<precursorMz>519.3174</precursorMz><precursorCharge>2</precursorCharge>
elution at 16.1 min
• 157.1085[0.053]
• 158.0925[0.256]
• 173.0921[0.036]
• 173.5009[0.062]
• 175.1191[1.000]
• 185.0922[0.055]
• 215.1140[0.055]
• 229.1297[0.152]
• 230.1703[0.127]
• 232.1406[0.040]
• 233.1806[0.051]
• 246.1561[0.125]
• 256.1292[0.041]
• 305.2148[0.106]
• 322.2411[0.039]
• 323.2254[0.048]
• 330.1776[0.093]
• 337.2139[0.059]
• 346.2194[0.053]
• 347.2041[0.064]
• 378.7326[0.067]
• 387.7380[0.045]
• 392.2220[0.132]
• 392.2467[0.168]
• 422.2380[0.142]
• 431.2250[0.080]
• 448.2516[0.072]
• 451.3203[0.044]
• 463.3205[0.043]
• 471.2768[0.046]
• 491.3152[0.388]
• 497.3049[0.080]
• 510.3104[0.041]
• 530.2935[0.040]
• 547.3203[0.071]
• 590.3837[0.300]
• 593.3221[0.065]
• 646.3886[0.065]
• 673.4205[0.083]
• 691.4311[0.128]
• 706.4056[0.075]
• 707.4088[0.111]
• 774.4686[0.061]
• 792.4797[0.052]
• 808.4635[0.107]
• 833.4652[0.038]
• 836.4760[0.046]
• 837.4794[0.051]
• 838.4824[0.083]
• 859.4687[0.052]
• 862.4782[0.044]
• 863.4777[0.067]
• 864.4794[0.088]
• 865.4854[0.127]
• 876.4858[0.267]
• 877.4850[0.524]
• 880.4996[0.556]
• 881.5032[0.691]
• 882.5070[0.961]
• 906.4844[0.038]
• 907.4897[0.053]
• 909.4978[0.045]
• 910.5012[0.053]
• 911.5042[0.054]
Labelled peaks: 175.1191 = y(1), 246.1561 = y(2), 347.2041 = y(3), 448.2516 = y(4), 547.3203 = y(5), 646.3886 = y(6), 392.2467 = b(1), 491.3152 = b(2), 590.3837 = b(3), 691.4311 = b(4), 792.4797 = b(5), 157.1085 = y(1)-H2O, 158.0925 = y(1)-NH3, 229.1297 = y(2)-NH3, 330.1776 = y(3)-NH3, 431.2250 = y(4)-NH3, 530.2935 = y(5)-NH3, 673.4205 = b(4)-H2O, 774.4686 = b(5)-H2O, 463.3205 = a(2), 510.3104 = prec-H2O²⁺, 305.2148 = tag ion
Proposed sequence: [TMTpro]-SVVTTAR
Match confidence: high, 99%
Precursor error: +0.1 ppm
Matched intensity: 39%
Cleavages seen: 6 of 6
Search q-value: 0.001
Order not fixed by the main ion series: none

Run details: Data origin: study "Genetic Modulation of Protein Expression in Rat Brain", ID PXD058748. Sample origin: Rattus norvegicus. Experimental condition: material: whole brain. Enzymatic digestion was performed using trypsin. The mass spectrometer used was Orbitrap Fusion, with HCD as the fragmentation method.